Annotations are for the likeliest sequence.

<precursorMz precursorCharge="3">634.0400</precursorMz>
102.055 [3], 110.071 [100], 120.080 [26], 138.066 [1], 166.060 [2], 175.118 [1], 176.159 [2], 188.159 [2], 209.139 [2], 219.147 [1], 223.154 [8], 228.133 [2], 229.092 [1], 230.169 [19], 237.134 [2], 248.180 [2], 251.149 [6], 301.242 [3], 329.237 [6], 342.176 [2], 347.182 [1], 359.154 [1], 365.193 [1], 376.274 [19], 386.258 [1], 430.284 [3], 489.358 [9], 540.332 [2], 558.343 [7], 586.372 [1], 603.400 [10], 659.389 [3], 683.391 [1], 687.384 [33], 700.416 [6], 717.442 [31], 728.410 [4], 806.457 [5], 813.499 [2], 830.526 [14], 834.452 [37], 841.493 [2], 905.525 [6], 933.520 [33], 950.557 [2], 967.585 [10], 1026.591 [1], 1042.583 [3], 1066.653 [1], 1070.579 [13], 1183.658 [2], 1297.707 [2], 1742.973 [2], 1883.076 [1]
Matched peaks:
m/z 376.27: y1
m/z 489.36: y2
m/z 603.40: y3
m/z 717.44: y4
m/z 830.53: y5
m/z 967.59: y6
m/z 1066.65: y7
m/z 687.38: b4
m/z 834.45: b5
m/z 933.52: b6
m/z 1070.58: b7
m/z 1183.66: b8
m/z 1297.71: b9
m/z 586.37: y3-NH3
m/z 700.42: y4-NH3
m/z 813.50: y5-NH3
m/z 950.56: y6-NH3
m/z 659.39: a4
m/z 806.46: a5
m/z 905.53: a6
m/z 1042.58: a7
m/z 209.14: internal-VH-CO
m/z 223.15: internal-HI-CO
m/z 228.13: internal-IN
m/z 229.09: internal-NN
m/z 237.13: internal-VH
m/z 251.15: internal-HI
m/z 342.18: internal-INN
m/z 365.19: internal-HIN
m/z 110.07: imm. H
m/z 120.08: imm. F
m/z 230.17: whole tag
Best candidate: [+229.1629]-TIDQFVHINNLK[+229.1629]
How sure: almost certain
Lower-ranked matches: nothing close
Mods: a TMT 6/10/11-plex tag on the N-terminus and a TMT 6/10/11-plex tag on K12; Molecular formula: C81[13C]8H144N20[15N]2O23; Theoretical neutral mass: 1899.0984 Da; Mass error: -0.1 ppm; Share of listed intensity explained: 89%; Cleavages seen: 8 of 11; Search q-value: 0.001; From protein: Serine/threonine-protein phosphatase (NEMVEDRAFT_v1g220980, A7T1L8); Protein's organism: Nematostella vectensis; Measured neutral mass: 1899.098 Da; Order not fixed by the main ion series: T1-Q4

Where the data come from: The analysed material came from Nematostella vectensis. Sample details: material: decellularized mesoglea (extracellular matrix). Peptides were produced with trypsin as the protease. The experiment used Q Exactive as its mass spectrometer.